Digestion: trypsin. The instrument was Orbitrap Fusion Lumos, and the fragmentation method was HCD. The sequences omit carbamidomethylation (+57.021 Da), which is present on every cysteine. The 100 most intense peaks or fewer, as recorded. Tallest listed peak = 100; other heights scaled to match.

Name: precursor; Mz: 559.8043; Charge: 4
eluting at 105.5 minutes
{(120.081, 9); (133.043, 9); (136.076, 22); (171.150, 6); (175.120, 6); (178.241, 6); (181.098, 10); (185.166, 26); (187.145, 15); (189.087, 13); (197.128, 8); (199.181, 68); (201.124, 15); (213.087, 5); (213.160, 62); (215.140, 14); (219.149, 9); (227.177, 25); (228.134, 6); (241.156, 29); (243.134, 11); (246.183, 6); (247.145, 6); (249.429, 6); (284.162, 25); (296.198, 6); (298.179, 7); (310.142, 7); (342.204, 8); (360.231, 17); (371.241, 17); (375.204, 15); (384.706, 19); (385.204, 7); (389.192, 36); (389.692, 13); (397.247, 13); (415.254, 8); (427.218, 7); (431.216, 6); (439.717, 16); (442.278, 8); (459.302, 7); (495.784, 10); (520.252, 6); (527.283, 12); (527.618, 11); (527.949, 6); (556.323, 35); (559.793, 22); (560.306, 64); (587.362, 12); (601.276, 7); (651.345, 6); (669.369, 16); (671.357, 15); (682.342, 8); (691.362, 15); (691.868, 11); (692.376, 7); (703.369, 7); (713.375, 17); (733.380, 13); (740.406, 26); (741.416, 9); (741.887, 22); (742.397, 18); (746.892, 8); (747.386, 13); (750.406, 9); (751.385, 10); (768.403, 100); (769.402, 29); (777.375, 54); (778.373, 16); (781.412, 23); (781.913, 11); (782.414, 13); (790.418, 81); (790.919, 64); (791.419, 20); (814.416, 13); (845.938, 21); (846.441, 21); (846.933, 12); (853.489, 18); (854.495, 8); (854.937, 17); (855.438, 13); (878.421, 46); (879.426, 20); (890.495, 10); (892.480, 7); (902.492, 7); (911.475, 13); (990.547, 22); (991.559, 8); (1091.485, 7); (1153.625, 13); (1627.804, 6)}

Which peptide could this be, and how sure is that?
LISTIEPTEVYHLAAQSHVK
Posterior probability: 99%

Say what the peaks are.
imm Y at 136.076; a2 at 199.181; b2 at 227.177; y2 at 246.183; b3-18 at 296.198; b4-18 at 397.247; b4 at 415.254; int(PTEV) at 427.218; int(STIE) at 431.216; y9^2 at 495.784; y14^3 at 527.283; y14^3+i at 527.618; y14^3+2i at 527.949; y6-18 at 651.345; y6 at 669.369; y12^2 at 691.362; y12^2+i at 691.868; y12^2+2i at 692.376; y13-17^2 at 733.380; y7 at 740.406; y7+i at 741.416; y13^2 at 741.887; y14-18^2 at 781.412; y14-18^2+i at 781.913; y14-18^2+2i at 782.414; y14^2 at 790.418; y14^2+i at 790.919; y14^2+2i at 791.419; y15-18^2 at 845.938; y15-18^2+i at 846.441; y8 at 853.489; y8+i at 854.495; y15^2 at 854.937; y15^2+i at 855.438; y16-18^2 at 902.492; y16^2 at 911.475; y9 at 990.547; y9+i at 991.559; y10 at 1153.625

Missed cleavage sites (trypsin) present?
The peptide contains none.